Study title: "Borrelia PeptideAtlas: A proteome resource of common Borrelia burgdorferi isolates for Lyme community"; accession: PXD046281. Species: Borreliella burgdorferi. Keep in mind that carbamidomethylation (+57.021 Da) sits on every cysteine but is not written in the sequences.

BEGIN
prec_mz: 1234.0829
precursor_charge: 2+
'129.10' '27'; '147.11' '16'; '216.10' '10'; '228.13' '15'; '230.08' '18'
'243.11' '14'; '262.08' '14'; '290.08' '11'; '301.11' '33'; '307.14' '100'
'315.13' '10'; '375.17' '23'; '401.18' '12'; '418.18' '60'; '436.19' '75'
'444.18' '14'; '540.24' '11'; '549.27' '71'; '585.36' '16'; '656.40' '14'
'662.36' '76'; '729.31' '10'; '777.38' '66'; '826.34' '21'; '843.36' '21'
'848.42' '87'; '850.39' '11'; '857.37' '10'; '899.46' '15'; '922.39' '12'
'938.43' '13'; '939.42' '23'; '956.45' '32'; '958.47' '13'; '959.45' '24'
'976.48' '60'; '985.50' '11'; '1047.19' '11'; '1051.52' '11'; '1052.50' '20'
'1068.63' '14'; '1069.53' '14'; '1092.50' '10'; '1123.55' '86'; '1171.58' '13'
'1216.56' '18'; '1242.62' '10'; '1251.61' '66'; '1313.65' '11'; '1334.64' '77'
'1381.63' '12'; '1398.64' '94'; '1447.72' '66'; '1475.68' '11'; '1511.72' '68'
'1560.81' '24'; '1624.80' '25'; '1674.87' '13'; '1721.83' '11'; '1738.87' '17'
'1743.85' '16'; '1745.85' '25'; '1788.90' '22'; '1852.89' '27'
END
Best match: VDGGASQNNLLM[Oxidation]QFQADLLECK
ID confidence: secure
Also possible: n/a
Mods: oxidation on M12
Precursor error: -0.3 ppm
Neutral mass: 2466.151 Da
Fragment annotation:
  129.10 y(1)-H2O
  147.11 y(1)
  216.10 internal SQ
  228.13 internal NL
  230.08 internal DGG
  243.11 internal QN
  262.08 internal EC-CO
  290.08 internal EC
  301.11 internal DGGA
  307.14 y(2)
  315.13 internal QAD
  401.18 internal ASQN
  418.18 y(3)-H2O
  436.19 y(3)
  444.18 internal SQNN
  549.27 y(4)
  662.36 y(5)
  729.31 b(8)
  777.38 y(6)
  826.34 b(9)-NH3
  843.36 b(9)
  848.42 y(7)
  938.43 b(10)-H2O
  939.42 b(10)-NH3
  956.45 b(10)
  958.47 y(8)-H2O
  959.45 y(8)-NH3
  976.48 y(8)
  1051.52 b(11)-H2O
  1052.50 b(11)-NH3
  1069.53 b(11)
  1123.55 y(9)
  1216.56 b(12)
  1251.61 y(10)
  1334.64 y(11)-CH4SO
  1398.64 y(11)
  1447.72 y(12)-CH4SO
  1511.72 y(12)
  1560.81 y(13)-CH4SO
  1624.80 y(13)
  1674.87 y(14)-CH4SO
  1721.83 y(14)-NH3
  1738.87 y(14)
  1788.90 y(15)-CH4SO
  1852.89 y(15)